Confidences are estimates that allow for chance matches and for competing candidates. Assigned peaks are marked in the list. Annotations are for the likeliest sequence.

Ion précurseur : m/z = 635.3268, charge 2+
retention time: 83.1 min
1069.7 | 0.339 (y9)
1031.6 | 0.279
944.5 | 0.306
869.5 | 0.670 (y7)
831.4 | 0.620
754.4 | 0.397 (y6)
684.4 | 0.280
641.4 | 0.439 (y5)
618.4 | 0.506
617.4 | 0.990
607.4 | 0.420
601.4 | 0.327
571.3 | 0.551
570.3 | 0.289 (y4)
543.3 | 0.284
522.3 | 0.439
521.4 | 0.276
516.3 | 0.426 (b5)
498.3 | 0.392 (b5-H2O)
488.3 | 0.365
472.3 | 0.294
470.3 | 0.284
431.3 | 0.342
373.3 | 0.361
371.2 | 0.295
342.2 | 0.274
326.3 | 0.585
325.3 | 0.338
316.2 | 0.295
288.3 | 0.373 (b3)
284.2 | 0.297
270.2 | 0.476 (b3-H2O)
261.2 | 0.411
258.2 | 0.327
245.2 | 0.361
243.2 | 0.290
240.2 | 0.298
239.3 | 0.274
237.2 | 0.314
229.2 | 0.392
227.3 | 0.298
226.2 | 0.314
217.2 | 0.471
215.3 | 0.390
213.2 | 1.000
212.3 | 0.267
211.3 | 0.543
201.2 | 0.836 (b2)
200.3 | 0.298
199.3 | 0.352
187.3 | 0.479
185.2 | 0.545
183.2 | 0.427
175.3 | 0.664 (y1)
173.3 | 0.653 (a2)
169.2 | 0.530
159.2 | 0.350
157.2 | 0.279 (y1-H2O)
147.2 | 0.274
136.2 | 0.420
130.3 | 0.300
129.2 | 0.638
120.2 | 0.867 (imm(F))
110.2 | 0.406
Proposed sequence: AESIDIAFFTR [99%]
Molecular formula: C58H88N14O18
Monoisotopic mass: 1268.6401 Da
Share of listed intensity explained: 26%
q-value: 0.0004
Residues whose order the peaks leave open: A1-E2, F8-T10

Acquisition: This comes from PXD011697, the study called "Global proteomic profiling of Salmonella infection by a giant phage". Source species: Salmonella phage SPN3US. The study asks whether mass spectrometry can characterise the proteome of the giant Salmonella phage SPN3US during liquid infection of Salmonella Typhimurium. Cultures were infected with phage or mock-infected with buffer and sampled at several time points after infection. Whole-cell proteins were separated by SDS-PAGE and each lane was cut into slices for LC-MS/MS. Conditions of this sample: material: cells; medium: M9CA medium with glucose. The enzyme used for digestion was trypsin. MS instrument: Orbitrap Fusion Lumos. Expect fragment mass errors of up to 0.5 m/z.